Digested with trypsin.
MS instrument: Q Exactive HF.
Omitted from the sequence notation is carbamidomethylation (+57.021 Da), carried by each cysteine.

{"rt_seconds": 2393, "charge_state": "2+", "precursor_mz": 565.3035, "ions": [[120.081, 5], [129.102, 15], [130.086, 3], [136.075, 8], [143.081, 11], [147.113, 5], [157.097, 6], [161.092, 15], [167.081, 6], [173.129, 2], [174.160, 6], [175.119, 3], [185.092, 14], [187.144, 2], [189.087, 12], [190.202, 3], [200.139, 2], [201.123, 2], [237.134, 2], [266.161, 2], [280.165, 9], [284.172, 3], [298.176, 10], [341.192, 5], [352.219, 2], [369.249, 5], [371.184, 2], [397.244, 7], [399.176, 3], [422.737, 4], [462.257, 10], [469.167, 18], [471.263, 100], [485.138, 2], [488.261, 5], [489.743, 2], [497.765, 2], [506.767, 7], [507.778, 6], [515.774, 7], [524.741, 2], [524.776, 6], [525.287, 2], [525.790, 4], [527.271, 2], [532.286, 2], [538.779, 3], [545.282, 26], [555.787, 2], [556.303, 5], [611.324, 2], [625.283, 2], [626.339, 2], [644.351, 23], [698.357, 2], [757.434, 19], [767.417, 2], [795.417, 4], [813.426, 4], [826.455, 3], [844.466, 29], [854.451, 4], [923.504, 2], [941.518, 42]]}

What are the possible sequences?
STPSLVGFGHK - 99%

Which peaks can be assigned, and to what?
[(147.113, "y1"), (284.172, "y2"), (341.192, "y3"), (488.261, "y4"), (545.282, "y5"), (644.351, "y6"), (757.434, "y7"), (844.466, "y8"), (422.737, "y8(2+)"), (941.518, "y9"), (471.263, "y9(2+)"), (189.087, "b2"), (129.102, "y1-H2O"), (130.086, "y1-NH3"), (266.161, "y2-H2O"), (826.455, "y8-H2O"), (923.504, "y9-H2O"), (462.257, "y9-H2O(2+)"), (161.092, "a2"), (556.303, "parent-H2O(2+)"), (157.097, "int VG"), (167.081, "int PS-H2O"), (173.129, "int SL-CO"), (185.092, "int PS"), (201.123, "int SL"), (280.165, "int PSL-H2O"), (298.176, "int PSL"), (397.244, "int PSLV"), (399.176, "int GFGH"), (120.081, "imm. F")]

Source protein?
Heat shock protein homolog SSE1 (MSI3, Q96VB9), residues 35 to 45.

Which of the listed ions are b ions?
b2.

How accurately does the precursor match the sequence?
A theoretical m/z of 565.3037 puts the error at -0.3 ppm.